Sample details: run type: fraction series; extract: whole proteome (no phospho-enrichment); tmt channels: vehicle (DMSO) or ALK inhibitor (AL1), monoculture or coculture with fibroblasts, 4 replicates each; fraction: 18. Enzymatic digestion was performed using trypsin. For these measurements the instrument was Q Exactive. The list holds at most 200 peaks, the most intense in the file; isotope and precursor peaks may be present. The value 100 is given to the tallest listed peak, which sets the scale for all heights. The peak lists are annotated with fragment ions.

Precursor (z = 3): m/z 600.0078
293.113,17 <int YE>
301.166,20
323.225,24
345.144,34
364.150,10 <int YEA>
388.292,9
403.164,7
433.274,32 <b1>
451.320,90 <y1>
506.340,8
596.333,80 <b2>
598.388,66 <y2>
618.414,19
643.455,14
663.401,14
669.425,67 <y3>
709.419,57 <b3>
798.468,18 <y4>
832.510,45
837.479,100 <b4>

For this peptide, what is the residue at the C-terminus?
The residue is lysine (K).

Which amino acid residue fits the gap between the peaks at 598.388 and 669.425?
The step is 71.037; alanine (A) has residue mass 71.037 and matches it.

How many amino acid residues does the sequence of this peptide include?
It contains 9 residues.

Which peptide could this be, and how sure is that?
[TMTpro]-QYIQYEAFK[TMTpro] - 99%